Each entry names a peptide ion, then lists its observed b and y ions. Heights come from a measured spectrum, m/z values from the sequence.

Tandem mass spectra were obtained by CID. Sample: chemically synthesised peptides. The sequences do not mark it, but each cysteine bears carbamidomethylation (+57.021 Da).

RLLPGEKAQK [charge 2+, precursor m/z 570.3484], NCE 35
(269.179) 1 b5^2
(270.192) 7 b2
(275.171) 9 y2
(302.177) 1 y5^2
(346.208) 28 y3
(383.277) 100 b3
(397.748) 3 b7^2
(433.266) 17 b8^2
(474.303) 44 y4
(480.329) 17 b4
(497.296) 50 b9^2
(537.351) 17 b5
(603.346) 1 y5
(660.367) 3 y6
(666.393) 66 b6
(757.420) 33 y7
(794.488) 70 b7
(865.525) 56 b8
(870.504) 4 y8
(983.588) 5 y9
(993.584) 26 b9

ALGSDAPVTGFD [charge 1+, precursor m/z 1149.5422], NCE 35
(329.182) 1 b4
(439.182) 4 y4
(444.209) 1 b5
(515.246) 3 b6
(538.251) 1 y5
(612.299) 2 b7
(635.304) 100 y6
(706.341) 23 y7
(711.367) 25 b8
(812.415) 23 b9
(821.368) 2 y8
(869.436) 17 b10
(908.400) 9 y9
(965.421) 21 y10
(1016.505) 56 b11
(1078.505) 2 y11

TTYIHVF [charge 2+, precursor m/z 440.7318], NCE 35
(166.086) 4 y1
(203.103) 36 b2
(258.152) 1 y4^2
(265.155) 3 y2
(308.658) 1 b5^2
(339.684) 6 y5^2
(358.192) 3 b6^2
(366.166) 3 b3
(390.208) 3 y6^2
(402.214) 5 y3
(479.250) 2 b4
(515.298) 17 y4
(616.309) 3 b5
(678.361) 100 y5
(715.377) 6 b6
(779.409) 4 y6

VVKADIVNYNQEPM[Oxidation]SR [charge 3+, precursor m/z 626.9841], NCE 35
(175.119) 1 y1
(199.144) 3 b2
(253.623) 13 y4^2
(257.155) 1 b5^2
(262.151) 4 y2
(313.697) 1 b6^2
(318.145) 2 y5^2
(327.239) 3 b3
(363.231) 2 b7^2
(382.174) 6 y6^2
(398.276) 4 b4
(409.186) 3 y3
(420.253) 5 b8^2
(439.195) 13 y7^2
(501.785) 19 b9^2
(506.239) 100 y4
(513.303) 6 b5
(520.727) 27 y8^2
(558.806) 28 b10^2
(577.748) 33 y9^2
(626.387) 1 b6
(635.282) 48 y5
(683.825) 3 y11^2
(687.357) 74 b12^2
(725.456) 38 b7
(735.883) 1 b13^2
(741.338) 2 y12^2
(763.340) 33 y6
(776.857) 4 y13^2
(809.401) 9 b14^2
(839.499) 31 b8
(840.904) 17 y14^2
(852.917) 7 b15^2
(877.383) 26 y7
(890.438) 2 y15^2
(1002.562) 12 b9
(1040.447) 5 y8
(1116.605) 7 b10
(1154.490) 2 y9
(1244.663) 2 b11
(1373.706) 4 b12

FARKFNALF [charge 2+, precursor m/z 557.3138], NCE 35
(166.086) 1 y1
(219.113) 3 b2
(279.170) 5 y2
(325.692) 1 b5^2
(350.207) 1 y3
(370.211) 1 y6^2
(375.214) 4 b3
(382.714) 5 b6^2
(418.232) 7 b7^2
(448.261) 1 y7^2
(464.250) 1 y4
(474.774) 100 b8^2
(483.780) 13 y8^2
(503.309) 3 b4
(611.319) 1 y5
(650.377) 6 b5
(739.414) 2 y6
(764.420) 9 b6
(835.457) 9 b7
(895.515) 1 y7
(948.541) 3 b8
(966.552) 1 y8